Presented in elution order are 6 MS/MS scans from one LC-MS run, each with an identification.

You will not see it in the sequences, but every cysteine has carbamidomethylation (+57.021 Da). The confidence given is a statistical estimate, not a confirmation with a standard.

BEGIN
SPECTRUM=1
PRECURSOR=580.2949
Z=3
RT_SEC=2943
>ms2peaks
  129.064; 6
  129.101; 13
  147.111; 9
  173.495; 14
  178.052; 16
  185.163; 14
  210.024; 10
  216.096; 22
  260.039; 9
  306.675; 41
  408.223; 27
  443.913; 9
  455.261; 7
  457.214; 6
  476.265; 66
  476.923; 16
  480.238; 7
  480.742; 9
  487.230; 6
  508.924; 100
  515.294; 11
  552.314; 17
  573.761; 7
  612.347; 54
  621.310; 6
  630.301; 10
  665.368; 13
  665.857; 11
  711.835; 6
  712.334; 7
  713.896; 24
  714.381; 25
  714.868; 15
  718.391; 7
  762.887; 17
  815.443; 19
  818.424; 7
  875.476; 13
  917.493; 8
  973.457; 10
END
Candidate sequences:
1. [Gln->pyro-Glu]-QPAQRPSHCTIYVAK: 0.90
Matched peaks: 147.111 is y1 | 573.761 is b10++ | 630.301 is b11++ | 711.835 is b12++ | 129.101 is y1-H2O | 712.334 is b12++ isotope

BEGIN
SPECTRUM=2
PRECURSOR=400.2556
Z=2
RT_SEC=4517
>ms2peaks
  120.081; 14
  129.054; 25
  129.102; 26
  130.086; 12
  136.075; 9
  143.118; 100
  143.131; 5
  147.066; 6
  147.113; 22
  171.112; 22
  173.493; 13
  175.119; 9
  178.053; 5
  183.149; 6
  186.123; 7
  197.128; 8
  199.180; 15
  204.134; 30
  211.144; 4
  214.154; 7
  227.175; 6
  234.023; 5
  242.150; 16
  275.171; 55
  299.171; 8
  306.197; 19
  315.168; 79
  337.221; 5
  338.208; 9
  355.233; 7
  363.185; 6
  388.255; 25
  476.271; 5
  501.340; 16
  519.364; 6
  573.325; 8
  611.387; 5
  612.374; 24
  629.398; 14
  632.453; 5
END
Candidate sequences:
1. GLQLIAGK: 0.99
Matched peaks: 147.113 is y1 | 204.134 is y2 | 275.171 is y3 | 388.255 is y4 | 501.340 is y5 | 629.398 is y6 | 171.112 is b2 | 299.171 is b3 | 129.102 is y1-H2O | 130.086 is y1-NH3 | 186.123 is y2-H2O | 612.374 is y6-NH3 | 143.118 is a2 | 199.180 is internal-LI-CO | 214.154 is internal-LQ-CO | 227.175 is internal-LI | 242.150 is internal-LQ | 355.233 is internal-LQL

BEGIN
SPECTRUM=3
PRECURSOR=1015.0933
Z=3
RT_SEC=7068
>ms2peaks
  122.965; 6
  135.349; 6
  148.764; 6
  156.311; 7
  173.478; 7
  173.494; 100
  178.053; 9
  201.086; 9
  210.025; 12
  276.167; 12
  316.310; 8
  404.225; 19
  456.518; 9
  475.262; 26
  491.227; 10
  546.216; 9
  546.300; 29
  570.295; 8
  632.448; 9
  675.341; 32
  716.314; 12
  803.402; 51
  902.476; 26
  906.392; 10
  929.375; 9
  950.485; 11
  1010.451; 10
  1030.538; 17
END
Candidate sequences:
1. EAEESAVCAVEDMECSDTQVQEAAQTR: 0.90
Matched peaks: 276.167 is y2 | 404.225 is y3 | 475.262 is y4 | 546.300 is y5 | 675.341 is y6 | 803.402 is y7 | 902.476 is y8 | 1030.538 is y9 | 201.086 is b2 | 716.314 is b7 | 929.375 is b9-H2O

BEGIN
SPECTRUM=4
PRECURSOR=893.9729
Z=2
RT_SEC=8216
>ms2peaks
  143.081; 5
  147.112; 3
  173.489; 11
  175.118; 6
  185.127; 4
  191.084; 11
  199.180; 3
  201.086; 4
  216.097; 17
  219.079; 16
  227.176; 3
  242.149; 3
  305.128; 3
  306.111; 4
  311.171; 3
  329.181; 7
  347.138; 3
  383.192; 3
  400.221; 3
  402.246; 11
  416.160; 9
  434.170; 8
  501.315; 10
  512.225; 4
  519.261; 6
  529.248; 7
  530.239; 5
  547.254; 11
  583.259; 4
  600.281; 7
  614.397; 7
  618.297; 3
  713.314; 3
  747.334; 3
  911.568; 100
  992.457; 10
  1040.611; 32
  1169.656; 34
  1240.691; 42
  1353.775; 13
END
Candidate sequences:
1. SMSQLAEEPSLLVQVR: 0.99
Matched peaks: 175.118 is y1 | 402.246 is y3 | 501.315 is y4 | 614.397 is y5 | 911.568 is y8 | 1040.611 is y9 | 1169.656 is y10 | 1240.691 is y11 | 1353.775 is y12 | 219.079 is b2 | 306.111 is b3 | 434.170 is b4 | 547.254 is b5 | 618.297 is b6 | 747.334 is b7 | 416.160 is b4-H2O | 529.248 is b5-H2O | 600.281 is b6-H2O | 191.084 is a2 | 519.261 is a5 | 185.127 is internal-LA | 199.180 is internal-LL-CO | 201.086 is internal-AE | 216.097 is internal-SQ | 227.176 is internal-LL | 242.149 is internal-QL | 311.171 is internal-SQL-H2O | 329.181 is internal-SQL | 347.138 is internal-MSQ | 400.221 is internal-SQLA

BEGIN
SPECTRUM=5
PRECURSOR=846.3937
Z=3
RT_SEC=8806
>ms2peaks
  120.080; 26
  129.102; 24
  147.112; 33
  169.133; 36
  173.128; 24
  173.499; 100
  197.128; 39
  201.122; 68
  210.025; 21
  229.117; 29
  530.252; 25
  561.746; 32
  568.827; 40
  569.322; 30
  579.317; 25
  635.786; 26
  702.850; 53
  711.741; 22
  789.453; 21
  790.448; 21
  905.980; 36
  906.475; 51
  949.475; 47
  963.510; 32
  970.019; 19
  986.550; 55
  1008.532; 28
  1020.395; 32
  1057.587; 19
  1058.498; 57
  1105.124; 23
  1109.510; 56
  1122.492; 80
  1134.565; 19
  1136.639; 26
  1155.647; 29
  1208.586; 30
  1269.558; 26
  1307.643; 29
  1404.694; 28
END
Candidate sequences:
1. EENADFGGAELPVVCGNAQGFLDK: 0.90
Matched peaks: 147.112 is y1 | 579.317 is y5 | 949.475 is y9 | 1109.510 is y10 | 1208.586 is y11 | 1307.643 is y12 | 1404.694 is y13 | 702.850 is y13++ | 1020.395 is b10 | 129.102 is y1-H2O | 120.080 is immonium F

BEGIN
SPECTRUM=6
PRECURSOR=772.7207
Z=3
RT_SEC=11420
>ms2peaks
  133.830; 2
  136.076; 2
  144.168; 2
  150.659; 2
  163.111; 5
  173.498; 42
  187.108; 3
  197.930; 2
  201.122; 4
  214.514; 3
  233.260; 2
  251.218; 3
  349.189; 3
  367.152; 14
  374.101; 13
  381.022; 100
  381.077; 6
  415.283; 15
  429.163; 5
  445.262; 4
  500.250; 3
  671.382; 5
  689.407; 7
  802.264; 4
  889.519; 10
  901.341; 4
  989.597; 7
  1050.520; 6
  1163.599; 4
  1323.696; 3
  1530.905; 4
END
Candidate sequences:
1. [Gln->pyro-Glu]-QDM[Oxidation]PSEDVVSLQVSLINLAMK: 0.90
Matched peaks: 349.189 is y3 | 689.407 is y6 | 889.519 is y8 | 445.262 is y8++ | 374.101 is b3 | 802.264 is b7 | 901.341 is b8

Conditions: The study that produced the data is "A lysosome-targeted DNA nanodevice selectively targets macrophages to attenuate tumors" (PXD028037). Species of origin: Mus musculus. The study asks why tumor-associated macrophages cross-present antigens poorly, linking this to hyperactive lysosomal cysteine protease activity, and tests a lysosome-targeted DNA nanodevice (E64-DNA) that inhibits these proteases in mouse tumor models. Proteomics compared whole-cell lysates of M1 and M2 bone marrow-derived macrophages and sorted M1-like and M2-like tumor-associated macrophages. Peptides were generated by digestion with trypsin. Instrument: Orbitrap Fusion Lumos (fragmentation by HCD).